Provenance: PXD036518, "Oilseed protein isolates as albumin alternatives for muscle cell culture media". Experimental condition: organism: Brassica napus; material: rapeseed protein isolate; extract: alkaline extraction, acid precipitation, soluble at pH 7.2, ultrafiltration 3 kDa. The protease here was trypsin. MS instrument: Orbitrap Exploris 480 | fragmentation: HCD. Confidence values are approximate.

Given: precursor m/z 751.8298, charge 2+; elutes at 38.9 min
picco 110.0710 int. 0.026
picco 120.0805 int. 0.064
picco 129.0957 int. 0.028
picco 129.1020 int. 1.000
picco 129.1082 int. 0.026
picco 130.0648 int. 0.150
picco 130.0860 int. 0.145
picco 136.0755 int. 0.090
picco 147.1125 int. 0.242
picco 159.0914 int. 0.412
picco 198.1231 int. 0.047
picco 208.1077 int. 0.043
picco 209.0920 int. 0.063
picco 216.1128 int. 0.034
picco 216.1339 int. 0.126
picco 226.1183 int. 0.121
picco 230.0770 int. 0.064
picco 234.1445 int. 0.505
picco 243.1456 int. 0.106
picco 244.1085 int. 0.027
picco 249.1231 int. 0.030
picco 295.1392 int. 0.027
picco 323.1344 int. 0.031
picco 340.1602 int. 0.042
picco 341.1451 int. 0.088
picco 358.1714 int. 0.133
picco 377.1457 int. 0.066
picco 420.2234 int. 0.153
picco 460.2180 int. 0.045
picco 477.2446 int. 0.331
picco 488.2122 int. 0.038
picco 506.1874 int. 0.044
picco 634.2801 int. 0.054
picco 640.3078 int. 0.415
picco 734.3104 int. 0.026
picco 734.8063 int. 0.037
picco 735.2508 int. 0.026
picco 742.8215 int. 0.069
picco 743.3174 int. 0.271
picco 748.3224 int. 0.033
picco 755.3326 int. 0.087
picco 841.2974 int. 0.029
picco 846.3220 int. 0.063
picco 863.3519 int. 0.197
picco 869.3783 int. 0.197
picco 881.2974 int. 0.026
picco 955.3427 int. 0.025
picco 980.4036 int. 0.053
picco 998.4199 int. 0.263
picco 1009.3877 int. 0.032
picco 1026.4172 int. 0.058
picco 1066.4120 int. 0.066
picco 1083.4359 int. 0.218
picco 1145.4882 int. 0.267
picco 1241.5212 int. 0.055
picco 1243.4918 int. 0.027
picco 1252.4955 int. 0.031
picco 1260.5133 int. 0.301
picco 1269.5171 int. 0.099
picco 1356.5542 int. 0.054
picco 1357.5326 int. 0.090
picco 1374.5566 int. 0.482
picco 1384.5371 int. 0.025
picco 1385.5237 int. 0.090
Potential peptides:
- KNDFENDYGWSK | 0.99
Modifications: none
Cleavages seen: 11 of 11
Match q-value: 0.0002
What each peak is: y1 +K = 147.1125; y2 +S = 234.1445; y3 +W = 420.2234; y4 +G = 477.2446; y5 +Y = 640.3078; y6 +D = 755.3326; y7 +N = 869.3783; y8 +E = 998.4199; y9 +F = 1145.4882; y10 +D = 1260.5133; y11 +N = 1374.5566; b2 +KN = 243.1456; b3 +D = 358.1714; b5 +FE = 634.2801; b6 +N = 748.3224; b7 +D = 863.3519; b8 +Y = 1026.4172; b9 +G = 1083.4359; b10 +W = 1269.5171; b11 +S = 1356.5542; y1-H2O = 129.1020; y1-NH3 = 130.0860; y2-H2O = 216.1339; y4-NH3 = 460.2180; y8-H2O = 980.4036; y10-NH3 = 1243.4918; y11-NH3 = 1357.5326; b2-NH3 = 226.1183; b3-H2O = 340.1602; b3-NH3 = 341.1451; b4-NH3 = 488.2122; b7-NH3 = 846.3220; b8-NH3 = 1009.3877; b9-NH3 = 1066.4120; b10-NH3 = 1252.4955; a10 = 1241.5212; prec-H2O 2+ = 742.8215; prec-NH3 2+ = 743.3174; int GW-CO = 216.1128; int ND = 230.0770; int GW = 244.1085; int NDF = 377.1457; int NDFE = 506.1874; imm(F) = 120.0805; imm(Y) = 136.0755; imm(W) = 159.0914